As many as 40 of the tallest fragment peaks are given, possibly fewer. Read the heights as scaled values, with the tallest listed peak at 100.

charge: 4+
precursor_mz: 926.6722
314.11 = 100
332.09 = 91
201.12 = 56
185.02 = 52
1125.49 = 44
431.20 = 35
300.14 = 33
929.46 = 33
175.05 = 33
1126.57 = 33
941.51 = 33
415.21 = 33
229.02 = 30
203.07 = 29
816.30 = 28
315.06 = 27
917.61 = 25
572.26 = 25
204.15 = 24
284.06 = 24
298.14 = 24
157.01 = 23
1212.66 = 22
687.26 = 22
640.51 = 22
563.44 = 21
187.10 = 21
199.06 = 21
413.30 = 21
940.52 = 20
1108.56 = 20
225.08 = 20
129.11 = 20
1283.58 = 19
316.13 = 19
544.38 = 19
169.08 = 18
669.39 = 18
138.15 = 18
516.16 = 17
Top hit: none found

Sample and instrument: Organism(s): Mus musculus. Mass spectrometer: Orbitrap Fusion Lumos. MS2 resolution: low (0.5 m/z tolerance).